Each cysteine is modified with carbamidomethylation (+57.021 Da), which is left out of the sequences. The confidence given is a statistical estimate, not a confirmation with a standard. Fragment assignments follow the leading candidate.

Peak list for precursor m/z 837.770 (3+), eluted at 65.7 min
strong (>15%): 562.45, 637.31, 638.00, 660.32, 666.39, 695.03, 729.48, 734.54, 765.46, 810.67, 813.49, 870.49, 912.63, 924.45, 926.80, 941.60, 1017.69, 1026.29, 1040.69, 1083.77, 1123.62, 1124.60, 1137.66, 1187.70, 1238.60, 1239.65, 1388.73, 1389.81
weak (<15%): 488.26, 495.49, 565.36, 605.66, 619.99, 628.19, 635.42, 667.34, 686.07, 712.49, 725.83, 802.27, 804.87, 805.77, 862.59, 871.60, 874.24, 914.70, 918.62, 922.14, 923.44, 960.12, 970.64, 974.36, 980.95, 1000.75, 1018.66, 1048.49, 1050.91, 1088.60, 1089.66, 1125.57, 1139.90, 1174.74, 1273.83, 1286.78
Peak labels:
565.36  y5
666.39  y6
765.46  y7
912.63  y8
1123.62  y10
562.45  y10²⁺
1238.60  y11
619.99  y11²⁺
712.49  y13²⁺
926.80  y17²⁺
660.32  b6
870.49  b8
1017.69  b9
1088.60  b10
1273.83  b12
637.31  b12²⁺
1388.73  b13
695.03  b13²⁺
874.24  b16²⁺
923.44  b17²⁺
974.36  b18²⁺
1139.90  b21²⁺
686.07  b13-H2O²⁺
734.54  b14-H2O²⁺
914.70  b17-H2O²⁺
729.48  a7
667.34  y6+i
871.60  b8+i
1018.66  b9+i
1089.66  b10+i
1124.60  y10+i
1239.65  y11+i
1389.81  b13+i
Proposed sequence: KLVATM(+15.99)PLFANADPNFVTAM(+15.99)LSK (firm)
Matched intensity: 61%
Backbone bonds with an ion: 11 of 22
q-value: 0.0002

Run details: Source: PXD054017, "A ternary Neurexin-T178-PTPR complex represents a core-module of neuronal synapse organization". The study's record names Mus musculus and Rattus norvegicus. The sample: material: brain membrane fraction; treatment: affinity purification with anti-NRX1A; method: Orbitrap Elite, CID top10. Digestion enzyme: trypsin. The peptide ions were fragmented by CID. Low-resolution MS/MS; allow 0.5 m/z on fragment masses.